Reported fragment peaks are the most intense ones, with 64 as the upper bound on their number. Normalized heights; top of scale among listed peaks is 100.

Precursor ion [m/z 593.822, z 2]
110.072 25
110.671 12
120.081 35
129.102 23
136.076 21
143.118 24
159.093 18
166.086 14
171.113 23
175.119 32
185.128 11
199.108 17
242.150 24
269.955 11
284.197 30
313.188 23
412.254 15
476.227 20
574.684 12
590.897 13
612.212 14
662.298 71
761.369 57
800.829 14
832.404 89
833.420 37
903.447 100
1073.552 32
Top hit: LGLAAVWWDR
Confidence: 99%
Lower-ranked matches: none close
PTMs: none; Molecular formula: C57H83N15O13; Matched intensity: 68%; Bond coverage: 8 of 9; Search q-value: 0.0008; From protein: Josephin-2 (JOSD2, Q8TAC2); Position in protein: 80-89; Protein's organism: Homo sapiens; Precursor neutral mass: 1185.629 Da; Termini: one end was not made by the enzyme
Peak identities: 143.118 is a2, 159.093 is imm. W, 171.113 is b2, 175.119 is y1, 185.128 is int. LA, 242.150 is int. GLA, 284.197 is b3, 313.188 is int. GLAA, 476.227 is y3, 662.298 is y4, 761.369 is y5, 832.404 is y6, 903.447 is y7, 1073.552 is y9

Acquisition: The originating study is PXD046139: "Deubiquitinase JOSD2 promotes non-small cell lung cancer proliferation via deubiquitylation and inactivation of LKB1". Source species: Homo sapiens. Sample details: material: cell lysate affinity pull-down. Proteolytic enzyme: trypsin. The fragmentation method was HCD, and the measurements were made on Q Exactive Plus.